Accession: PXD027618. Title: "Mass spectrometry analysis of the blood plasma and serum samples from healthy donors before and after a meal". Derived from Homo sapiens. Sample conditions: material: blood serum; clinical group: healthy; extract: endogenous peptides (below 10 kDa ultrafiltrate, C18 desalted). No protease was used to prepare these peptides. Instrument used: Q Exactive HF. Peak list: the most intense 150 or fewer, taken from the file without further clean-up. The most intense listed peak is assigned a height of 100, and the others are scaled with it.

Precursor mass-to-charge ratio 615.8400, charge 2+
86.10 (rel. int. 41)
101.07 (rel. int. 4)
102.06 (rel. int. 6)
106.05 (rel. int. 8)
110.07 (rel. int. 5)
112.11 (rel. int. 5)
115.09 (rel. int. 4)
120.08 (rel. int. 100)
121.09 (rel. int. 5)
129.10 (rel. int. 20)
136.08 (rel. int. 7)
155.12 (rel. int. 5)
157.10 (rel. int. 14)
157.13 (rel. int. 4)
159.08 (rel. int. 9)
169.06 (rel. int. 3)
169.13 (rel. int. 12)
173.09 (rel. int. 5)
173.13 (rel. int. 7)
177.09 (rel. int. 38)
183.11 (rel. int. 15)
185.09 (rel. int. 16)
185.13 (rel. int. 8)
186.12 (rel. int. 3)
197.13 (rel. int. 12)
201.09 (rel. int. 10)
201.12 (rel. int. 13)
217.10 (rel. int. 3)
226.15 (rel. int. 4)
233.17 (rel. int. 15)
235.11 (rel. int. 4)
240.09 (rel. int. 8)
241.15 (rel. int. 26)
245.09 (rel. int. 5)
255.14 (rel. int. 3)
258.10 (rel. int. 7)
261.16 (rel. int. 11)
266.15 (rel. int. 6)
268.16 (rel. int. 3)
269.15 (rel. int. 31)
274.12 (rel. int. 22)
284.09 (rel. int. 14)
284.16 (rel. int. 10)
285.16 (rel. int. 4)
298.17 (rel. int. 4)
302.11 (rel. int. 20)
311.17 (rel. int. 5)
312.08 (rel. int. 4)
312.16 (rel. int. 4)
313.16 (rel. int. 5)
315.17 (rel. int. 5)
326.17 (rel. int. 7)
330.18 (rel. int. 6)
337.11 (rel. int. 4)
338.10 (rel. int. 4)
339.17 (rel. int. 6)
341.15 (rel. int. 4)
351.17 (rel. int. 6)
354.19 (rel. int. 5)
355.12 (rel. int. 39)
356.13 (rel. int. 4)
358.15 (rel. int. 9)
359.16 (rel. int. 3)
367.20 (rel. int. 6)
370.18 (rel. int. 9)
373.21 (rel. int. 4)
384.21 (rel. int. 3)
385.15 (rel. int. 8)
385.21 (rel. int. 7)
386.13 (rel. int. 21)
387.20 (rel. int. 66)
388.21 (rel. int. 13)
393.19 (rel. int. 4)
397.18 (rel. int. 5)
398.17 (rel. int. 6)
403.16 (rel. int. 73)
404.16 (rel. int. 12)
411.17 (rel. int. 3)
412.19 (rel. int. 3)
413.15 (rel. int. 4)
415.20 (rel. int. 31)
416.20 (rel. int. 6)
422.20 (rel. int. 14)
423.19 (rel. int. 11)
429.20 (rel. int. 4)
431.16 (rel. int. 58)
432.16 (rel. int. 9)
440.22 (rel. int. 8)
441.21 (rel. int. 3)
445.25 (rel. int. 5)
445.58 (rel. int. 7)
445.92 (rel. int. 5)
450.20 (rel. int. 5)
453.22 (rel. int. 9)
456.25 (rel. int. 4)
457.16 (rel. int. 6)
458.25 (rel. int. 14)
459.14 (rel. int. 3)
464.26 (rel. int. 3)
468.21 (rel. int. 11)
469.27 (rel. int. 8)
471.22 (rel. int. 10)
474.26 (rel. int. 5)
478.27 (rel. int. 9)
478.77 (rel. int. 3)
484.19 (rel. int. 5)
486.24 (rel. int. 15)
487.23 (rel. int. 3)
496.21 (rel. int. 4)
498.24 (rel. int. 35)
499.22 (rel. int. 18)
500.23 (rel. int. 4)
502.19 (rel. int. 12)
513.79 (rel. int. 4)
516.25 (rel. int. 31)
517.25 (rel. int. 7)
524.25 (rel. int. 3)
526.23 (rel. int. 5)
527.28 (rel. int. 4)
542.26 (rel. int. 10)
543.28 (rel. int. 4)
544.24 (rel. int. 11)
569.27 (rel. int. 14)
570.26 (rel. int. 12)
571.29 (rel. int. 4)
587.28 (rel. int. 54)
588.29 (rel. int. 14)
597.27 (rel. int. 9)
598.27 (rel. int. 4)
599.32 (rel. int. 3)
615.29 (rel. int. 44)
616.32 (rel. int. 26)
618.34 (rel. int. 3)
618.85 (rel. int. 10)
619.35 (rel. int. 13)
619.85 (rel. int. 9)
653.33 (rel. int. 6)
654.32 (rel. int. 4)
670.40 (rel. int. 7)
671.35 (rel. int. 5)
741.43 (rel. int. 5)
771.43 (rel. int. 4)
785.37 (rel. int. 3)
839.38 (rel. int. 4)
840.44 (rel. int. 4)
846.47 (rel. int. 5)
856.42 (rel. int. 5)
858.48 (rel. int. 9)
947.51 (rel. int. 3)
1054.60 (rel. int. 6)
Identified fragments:
  106.05 y1
  120.08 imm. F
  121.09 imm. F iso1
  157.10 a2
  159.08 y2-18
  177.09 y2
  185.09 b2
  266.15 b3-18
  284.16 b3
  367.20 b4-18
  373.21 y4
  385.21 b4
  456.25 y5-18
  464.26 b5-18
  469.27 b9-18^2+
  474.26 y5
  478.27 b9^2+
  846.47 y8
  858.48 b8
  947.51 y9
  1054.60 b10
Best match: SPVTPKFTPVAS
P(correct): 99%
Molecular formula: C57H91N13O17
Theoretical neutral mass: 1229.6656 Da
Mass error: -0.1 ppm
Matched intensity: 17%
Bonds covered: 8 of 11
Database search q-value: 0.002
Protein: Zyxin (ZYX, Q15942)
Location: 267-278
Species: Homo sapiens